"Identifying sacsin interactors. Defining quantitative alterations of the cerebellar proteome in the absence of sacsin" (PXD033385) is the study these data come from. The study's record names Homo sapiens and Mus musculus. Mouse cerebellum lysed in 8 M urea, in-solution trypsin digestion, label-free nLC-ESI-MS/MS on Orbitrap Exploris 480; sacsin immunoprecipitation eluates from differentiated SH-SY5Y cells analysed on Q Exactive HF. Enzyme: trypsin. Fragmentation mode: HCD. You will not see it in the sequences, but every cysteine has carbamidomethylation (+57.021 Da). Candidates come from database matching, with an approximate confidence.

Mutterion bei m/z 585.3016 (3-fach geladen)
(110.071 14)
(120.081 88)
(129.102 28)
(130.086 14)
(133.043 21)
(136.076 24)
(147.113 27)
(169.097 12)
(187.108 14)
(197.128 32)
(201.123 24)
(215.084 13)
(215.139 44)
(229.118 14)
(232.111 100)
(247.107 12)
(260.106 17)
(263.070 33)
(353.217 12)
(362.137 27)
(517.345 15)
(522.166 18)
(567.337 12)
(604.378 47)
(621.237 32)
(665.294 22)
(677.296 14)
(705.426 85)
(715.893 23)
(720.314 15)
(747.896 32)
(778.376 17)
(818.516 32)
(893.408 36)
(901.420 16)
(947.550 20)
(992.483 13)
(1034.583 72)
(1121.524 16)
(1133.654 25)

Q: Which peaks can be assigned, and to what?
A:
mz,ion
147.11,y1
517.35,y4
604.38,y5
705.43,y6
353.22,y6^2
818.52,y7
947.55,y8
1034.58,y9
1133.65,y10
567.34,y10^2
747.90,y13^2
260.11,b2
522.17,b4
621.24,b5
720.31,b6
129.10,y1-H2O
130.09,y1-NH3
715.89,y13-CH4SO^2
133.04,a1
232.11,a2
169.10,internal VS-H2O
187.11,internal VS
197.13,internal LT-H2O
215.14,internal LT
263.07,internal DM(ox)
362.14,internal VDM(ox)

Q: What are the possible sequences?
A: CVDM(ox)VVSELTSTIRK (highly likely)